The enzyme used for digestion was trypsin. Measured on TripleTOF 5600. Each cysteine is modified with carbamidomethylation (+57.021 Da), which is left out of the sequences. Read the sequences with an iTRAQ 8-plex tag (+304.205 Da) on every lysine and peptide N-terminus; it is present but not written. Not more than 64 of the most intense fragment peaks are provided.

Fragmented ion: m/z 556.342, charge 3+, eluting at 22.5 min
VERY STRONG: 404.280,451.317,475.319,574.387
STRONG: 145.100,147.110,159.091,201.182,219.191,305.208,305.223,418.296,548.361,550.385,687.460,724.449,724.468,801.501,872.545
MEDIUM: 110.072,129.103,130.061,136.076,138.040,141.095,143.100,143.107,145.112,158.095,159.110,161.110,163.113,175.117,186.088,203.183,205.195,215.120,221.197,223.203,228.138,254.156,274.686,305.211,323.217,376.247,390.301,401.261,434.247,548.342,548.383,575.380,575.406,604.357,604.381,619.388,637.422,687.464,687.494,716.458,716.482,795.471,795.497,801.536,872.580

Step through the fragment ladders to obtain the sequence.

Taking the precursor at m/z 556.342 with its charge of 3+, we get a neutral mass of 1666.004 Da.

y ladder as read from the C-terminus, with water plus a proton (19.018) as the base:
y1 451.317: +432.299 = K(+304.21)
y2 550.385: +99.068 = V
y3 637.422: +87.037 = S
y4 724.449: +87.027 = S
y5 795.497: +71.048 = A
From: last y ion; to: whole peptide (MH+); difference: 871.51 = a gap, not read here

b series (read from the N-terminus; start 1.007, a proton):
b1 404.280: +403.273 = V with the terminal +304.21
b2 475.319: +71.039 = A
b3 574.387: +99.068 = V
b4 687.464: +113.077 = L/I
b5 801.501: +114.037 = N
b6 872.545: +71.044 = A

Spectrum assigned to VAVLNAASSVK (calc. 1666.024 Da). Caveat: nothing in these steps tells L from I.

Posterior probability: 90%
Assigned peaks:
ion	m/z
internal-NA	186.088
cleaved tag	305.211
b_1	404.280
y_1	451.317
b_2	475.319
y_2	550.385
b_3	574.387
y_3	637.422
b_4	687.464
y_4	724.449
y_5	795.497
b_5	801.501
b_6	872.545